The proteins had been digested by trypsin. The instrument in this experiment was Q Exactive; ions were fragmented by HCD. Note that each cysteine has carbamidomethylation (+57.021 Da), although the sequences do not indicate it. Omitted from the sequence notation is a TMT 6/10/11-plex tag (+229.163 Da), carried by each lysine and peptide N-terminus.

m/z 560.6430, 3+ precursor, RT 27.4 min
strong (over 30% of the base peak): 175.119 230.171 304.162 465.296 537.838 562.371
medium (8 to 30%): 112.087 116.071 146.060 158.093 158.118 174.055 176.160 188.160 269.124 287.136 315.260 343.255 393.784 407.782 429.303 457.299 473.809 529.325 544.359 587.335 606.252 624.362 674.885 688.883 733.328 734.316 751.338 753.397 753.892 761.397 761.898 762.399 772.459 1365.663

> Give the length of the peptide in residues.
It contains 9 residues.

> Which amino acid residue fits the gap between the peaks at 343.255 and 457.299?
The observed gap, 114.044, agrees with the residue mass of asparagine (N), 114.043.

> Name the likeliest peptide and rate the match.
LNKDQW[+3.9949]EER (90%)

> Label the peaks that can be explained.
175.119 = y1, 230.171 = whole tag, 465.296 = b4(2+), 304.162 = y2, 751.338 = y5, 343.255 = b1, 624.362 = b6(2+), 529.325 = b5(2+), 158.093 = y1-NH3, 688.883 = b7(2+), 606.252 = y4-NH3, 407.782 = b3(2+), 315.260 = a1, 287.136 = y2-NH3, 733.328 = y5-H2O, 457.299 = b2, 734.316 = y5-NH3, 112.087 = Imm-R-NH3, 429.303 = a2, 587.335 = int NKD

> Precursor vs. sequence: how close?
The error is +1.6 ppm relative to the theoretical m/z of 560.6421.

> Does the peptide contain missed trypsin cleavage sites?
1 altogether: after K3.

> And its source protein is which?
Moesin (Msn, P26041), residues 163 to 171.